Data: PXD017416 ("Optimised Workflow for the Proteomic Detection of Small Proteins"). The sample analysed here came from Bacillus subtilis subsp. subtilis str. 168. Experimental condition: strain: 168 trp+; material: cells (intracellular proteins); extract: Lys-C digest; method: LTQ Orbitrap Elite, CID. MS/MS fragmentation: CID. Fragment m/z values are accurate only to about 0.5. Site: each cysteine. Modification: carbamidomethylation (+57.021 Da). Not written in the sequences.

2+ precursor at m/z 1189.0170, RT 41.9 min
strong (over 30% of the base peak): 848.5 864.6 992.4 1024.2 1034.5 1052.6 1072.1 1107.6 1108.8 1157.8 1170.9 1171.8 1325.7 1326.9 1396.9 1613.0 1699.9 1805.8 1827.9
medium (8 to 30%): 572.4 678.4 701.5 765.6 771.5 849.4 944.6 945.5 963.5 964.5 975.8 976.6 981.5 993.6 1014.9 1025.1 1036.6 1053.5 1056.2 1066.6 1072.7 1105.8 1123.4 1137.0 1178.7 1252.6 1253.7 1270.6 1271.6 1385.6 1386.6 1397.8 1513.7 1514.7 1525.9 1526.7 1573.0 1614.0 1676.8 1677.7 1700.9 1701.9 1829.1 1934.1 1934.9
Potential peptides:
1. SM[Oxidation]WEGASSEAFADQYEQLKPS (98%)
Calculated mass: 2376.0216 Da | Mass error: -0.9 ppm | Explained intensity: 67% | Bond coverage: 13 of 20 | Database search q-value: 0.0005 | Measured neutral mass: 2376.019 Da | Order not shown by the fragments: S1-M2, W3-E4, G5-A6, Q17-S21
Fragment annotation:
m/z 1107.6: y9
m/z 1325.7: y11
m/z 1108.8: y9 isotope
m/z 1396.9: y12
m/z 1699.9: y15
m/z 1052.6: b10
m/z 1326.9: y11 isotope
m/z 1827.9: y17
m/z 992.4: y8
m/z 1613.0: y14
m/z 864.6: y7
m/z 1034.5: b10-H2O
m/z 1072.1: y19²⁺
m/z 1805.8: b16
m/z 1397.8: y12 isotope
m/z 1385.6: b13
m/z 701.5: y6
m/z 1829.1: y17 isotope
m/z 1614.0: y14 isotope
m/z 1270.6: b12
m/z 1053.5: b10 isotope
m/z 1513.7: b14
m/z 981.5: b9
m/z 1700.9: y15 isotope
m/z 1525.9: y13
m/z 963.5: b9-H2O
m/z 1386.6: b13 isotope
m/z 1252.6: b12-H2O
m/z 1676.8: b15
m/z 1271.6: b12 isotope
m/z 572.4: y5
m/z 1253.7: b12-H2O isotope
m/z 1178.7: y10
m/z 1677.7: b15 isotope
m/z 678.4: b6
m/z 964.5: b9-H2O isotope
m/z 1514.7: b14 isotope
m/z 993.6: y8 isotope
m/z 1526.7: y13 isotope